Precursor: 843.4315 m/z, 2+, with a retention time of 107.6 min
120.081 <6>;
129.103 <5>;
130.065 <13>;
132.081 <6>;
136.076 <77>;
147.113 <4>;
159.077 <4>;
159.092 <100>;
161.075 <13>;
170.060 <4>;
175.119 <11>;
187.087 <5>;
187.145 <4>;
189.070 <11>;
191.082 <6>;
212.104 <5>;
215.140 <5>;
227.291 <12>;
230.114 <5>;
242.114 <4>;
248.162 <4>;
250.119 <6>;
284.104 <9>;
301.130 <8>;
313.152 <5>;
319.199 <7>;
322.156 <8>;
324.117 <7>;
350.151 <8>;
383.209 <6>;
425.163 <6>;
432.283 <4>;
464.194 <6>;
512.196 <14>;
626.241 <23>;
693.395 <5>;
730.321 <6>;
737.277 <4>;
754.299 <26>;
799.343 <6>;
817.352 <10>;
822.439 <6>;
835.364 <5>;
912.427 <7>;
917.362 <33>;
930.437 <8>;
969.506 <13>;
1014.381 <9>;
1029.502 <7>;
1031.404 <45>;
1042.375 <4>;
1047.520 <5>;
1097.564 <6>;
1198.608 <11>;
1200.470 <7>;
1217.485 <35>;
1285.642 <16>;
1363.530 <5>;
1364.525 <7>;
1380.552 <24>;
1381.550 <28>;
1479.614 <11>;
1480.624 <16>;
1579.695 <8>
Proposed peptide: LTWSTQFENFLATK - 0.99
Modified residues: none; Formula: C79H116N18O23; Calculated mass: 1684.8461 Da; Precursor error: +1.4 ppm; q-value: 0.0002; Order not fixed by the main ion series: L1-T2, N9-F10
Peak assignments: 120.081 (imm F); 129.103 (y1-H2O); 147.113 (y1); 159.092 (imm W); 187.145 (a2); 215.140 (b2); 248.162 (y2); 319.199 (y3); 383.209 (b3-H2O); 432.283 (y4); 693.395 (y6); 822.439 (y7); 969.506 (y8); 1097.564 (y9); 1198.608 (y10); 1285.642 (y11)

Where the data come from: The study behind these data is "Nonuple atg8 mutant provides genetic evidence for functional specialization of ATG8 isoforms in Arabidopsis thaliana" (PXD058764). The analysed material came from Arabidopsis thaliana. Conditions of this sample: strain: Col-0; material: seedlings, 7-day-old; extract: streptavidin pull-down of biotinylated proteins, on-bead trypsin digest. Proteins were subjected to digestion with trypsin. Acquisition details: instrument Orbitrap Exploris 480, fragmentation HCD.